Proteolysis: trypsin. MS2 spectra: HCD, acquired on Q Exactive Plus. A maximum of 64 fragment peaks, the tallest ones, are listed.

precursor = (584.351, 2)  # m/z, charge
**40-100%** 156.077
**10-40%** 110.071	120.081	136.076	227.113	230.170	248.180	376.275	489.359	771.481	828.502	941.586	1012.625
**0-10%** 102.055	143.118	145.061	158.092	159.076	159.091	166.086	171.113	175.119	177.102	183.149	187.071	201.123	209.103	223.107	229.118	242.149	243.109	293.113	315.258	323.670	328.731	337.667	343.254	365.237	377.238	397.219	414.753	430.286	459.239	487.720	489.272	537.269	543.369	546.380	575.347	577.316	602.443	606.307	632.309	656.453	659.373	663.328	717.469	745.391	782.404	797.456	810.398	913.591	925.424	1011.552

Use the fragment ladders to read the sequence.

The precursor ion at m/z 584.351 carries charge 2+, so its neutral mass is 1166.687 Da.

Reading from the C-terminal end, the y series starts at water plus a proton (19.018):
y1 156.077: +137.059 = H
y2 227.113: +71.036 = A
y4 397.219: +170.106 = tentatively A + V, or G + L/I, order unknown
Subtract the last y ion from the whole peptide (MH+): 770.48 = residues left unassigned

From the N-terminus, the b series, with one proton (1.007) as its origin:
b1 343.254: +342.247 = L/I with the terminal +229.16
b2 430.286: +87.032 = S
b3 543.369: +113.083 = L/I
b4 656.453: +113.084 = L/I
b5 771.481: +115.028 = D
b6 828.502: +57.021 = G
b7 941.586: +113.084 = L/I
b8 1012.625: +71.039 = A
Subtract the last b ion from the whole peptide (MH+, less water): 137.06 = H

The sequence assigned to this spectrum is [TMT6plex]-ISLLDGLAH, and its computed mass is 1166.686 Da. The ladders do not distinguish L from I.

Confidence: secure
Annotation: 110.071: imm. H | 143.118: int. GL-28 | 156.077: y1 | 171.113: int. GL | 201.123: int. SL | 209.103: y2-18 | 227.113: y2 | 229.118: int. LD | 230.170: whole tag | 242.149: int. GLA | 315.258: a1 | 343.254: b1 | 397.219: y4 | 430.286: b2 | 543.369: b3 | 575.347: precursor-18^2 | 656.453: b4 | 771.481: b5 | 828.502: b6 | 913.591: a7 | 941.586: b7 | 1012.625: b8